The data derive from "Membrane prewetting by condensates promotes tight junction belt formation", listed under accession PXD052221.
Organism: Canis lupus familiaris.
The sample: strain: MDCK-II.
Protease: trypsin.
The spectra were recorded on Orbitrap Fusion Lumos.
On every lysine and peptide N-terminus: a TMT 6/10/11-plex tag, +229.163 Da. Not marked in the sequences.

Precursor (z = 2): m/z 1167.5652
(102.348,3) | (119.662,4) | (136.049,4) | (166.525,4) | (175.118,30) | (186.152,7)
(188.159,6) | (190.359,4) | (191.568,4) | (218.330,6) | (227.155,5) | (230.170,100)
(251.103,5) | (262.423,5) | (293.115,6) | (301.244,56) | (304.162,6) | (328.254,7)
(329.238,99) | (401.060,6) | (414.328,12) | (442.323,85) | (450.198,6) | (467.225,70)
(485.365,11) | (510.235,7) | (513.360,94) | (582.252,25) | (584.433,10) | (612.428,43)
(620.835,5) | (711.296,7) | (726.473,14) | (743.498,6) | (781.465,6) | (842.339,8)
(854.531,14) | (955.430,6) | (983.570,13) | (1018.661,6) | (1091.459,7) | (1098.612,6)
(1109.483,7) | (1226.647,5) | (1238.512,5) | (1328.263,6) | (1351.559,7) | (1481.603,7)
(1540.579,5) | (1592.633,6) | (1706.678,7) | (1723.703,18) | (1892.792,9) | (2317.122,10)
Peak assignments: 175.118 (y1), 304.162 (y2), 467.225 (y3), 582.252 (y4), 711.296 (y5), 1351.559 (y10), 1892.792 (y15), 329.238 (b1), 442.323 (b2), 513.360 (b3), 612.428 (b4), 726.473 (b5), 854.531 (b6), 983.570 (b7), 1226.647 (b9), 450.198 (y3-NH3), 301.244 (a1), 414.328 (a2), 485.365 (a3), 584.433 (a4), 293.115 (int. YE), 230.170 (intact tag)
Putative IDs:
1. VLAVNQENEHLM(ox)EDYER (98%)
Modifications: oxidation on M12
Chemical formula: C96[13C]4H157N26[15N]O35S
Error: -0.1 ppm
Explained intensity: 79%
Bonds covered: 13 of 16
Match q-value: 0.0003
Stretches of unproven order: N8-E9, H10-M12